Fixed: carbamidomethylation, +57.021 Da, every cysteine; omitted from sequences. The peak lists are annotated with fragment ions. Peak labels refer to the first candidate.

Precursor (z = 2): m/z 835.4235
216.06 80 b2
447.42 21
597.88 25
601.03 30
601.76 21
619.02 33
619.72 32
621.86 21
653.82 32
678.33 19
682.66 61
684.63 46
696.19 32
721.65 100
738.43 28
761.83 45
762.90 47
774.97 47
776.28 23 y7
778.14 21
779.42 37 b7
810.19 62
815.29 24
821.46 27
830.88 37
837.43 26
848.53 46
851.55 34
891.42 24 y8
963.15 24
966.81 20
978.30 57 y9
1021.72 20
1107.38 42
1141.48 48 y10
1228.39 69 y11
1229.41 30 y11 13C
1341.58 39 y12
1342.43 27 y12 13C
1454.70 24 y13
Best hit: SQIISYSDTLSSNVR
Chance of being right: 99%
Calculated monoisotopic mass: 1668.8319 Da
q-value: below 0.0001
Order not fixed by the main ion series: S1-Q2, T9-R15

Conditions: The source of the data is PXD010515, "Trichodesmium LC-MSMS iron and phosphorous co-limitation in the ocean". The sample was obtained from Trichodesmium erythraeum IMS101. The sample: strain: IMS101. Proteolytic enzyme: trypsin. MS instrument: Orbitrap Fusion. Fragment tolerance: 0.5 m/z.